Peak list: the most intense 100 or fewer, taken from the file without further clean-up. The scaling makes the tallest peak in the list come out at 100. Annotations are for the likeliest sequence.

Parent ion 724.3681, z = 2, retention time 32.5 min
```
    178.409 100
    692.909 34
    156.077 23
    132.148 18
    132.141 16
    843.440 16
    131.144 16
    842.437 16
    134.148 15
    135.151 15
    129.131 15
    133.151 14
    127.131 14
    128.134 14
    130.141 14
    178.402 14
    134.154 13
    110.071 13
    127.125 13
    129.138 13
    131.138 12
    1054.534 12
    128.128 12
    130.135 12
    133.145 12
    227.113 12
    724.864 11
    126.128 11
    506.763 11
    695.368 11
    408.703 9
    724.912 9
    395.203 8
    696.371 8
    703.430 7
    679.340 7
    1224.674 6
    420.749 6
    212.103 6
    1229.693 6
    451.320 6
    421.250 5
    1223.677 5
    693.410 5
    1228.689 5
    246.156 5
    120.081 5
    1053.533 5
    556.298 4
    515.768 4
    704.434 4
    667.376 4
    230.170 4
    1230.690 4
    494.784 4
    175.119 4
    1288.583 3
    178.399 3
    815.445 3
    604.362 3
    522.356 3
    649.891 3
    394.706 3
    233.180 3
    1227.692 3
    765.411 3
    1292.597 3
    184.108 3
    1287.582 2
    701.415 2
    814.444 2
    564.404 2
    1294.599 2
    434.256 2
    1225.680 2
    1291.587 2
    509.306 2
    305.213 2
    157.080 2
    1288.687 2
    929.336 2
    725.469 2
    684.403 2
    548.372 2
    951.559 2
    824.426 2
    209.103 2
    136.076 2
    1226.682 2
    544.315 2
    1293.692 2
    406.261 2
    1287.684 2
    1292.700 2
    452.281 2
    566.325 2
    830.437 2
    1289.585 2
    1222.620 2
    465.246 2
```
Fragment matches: 156.077 y1+ +H, 227.113 y2+ +A, 395.203 y4+ +PA, 452.281 b1+ +[+304.2071]-F, 566.325 b2+ +N, 695.368 b3+ +E, 842.437 b4+ +F, 1053.533 b6+ +PN, 209.103 y2-H2O+, 824.426 b4-H2O+, 667.376 a3+, 814.444 a4+, 110.071 imm. H, 120.081 imm. F, 305.213 tag ion, 126.128 reporter, 127.125 reporter, 127.131 reporter, 128.128 reporter, 128.134 reporter, 129.131 reporter, 129.138 reporter, 130.135 reporter, 130.141 reporter, 131.138 reporter, 131.144 reporter, 132.141 reporter, 132.148 reporter, 133.145 reporter, 133.151 reporter, 134.148 reporter, 134.154 reporter, 135.151 reporter, 157.080 y1+ M+1, 696.371 b3+ M+1, 843.440 b4+ M+1
Possible identities:
#1 [+304.2071]-FNEFPNPAAH: 99%
Mods: a TMTpro tag on the N-terminus | Chemical formula: C61[13C]7H95N15[15N]2O18 | Calculated mass: 1446.7217 Da | Mass error: -0.0 ppm | Intensity explained: 50% | Bond coverage: 7 of 9 | Protein: Mediator of RNA polymerase II transcription subunit 23 (MED23, Q9ULK4) | Taxon: Homo sapiens | Cleavage: one end was not made by the enzyme | Order not fixed by the main ion series: P5-N6, P7-A8

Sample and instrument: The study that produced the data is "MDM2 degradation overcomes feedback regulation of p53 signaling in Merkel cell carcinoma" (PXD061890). Organism(s): Homo sapiens. Digestion of the proteins employed trypsin. Fragment spectra were generated by HCD and measured on Orbitrap Fusion Lumos.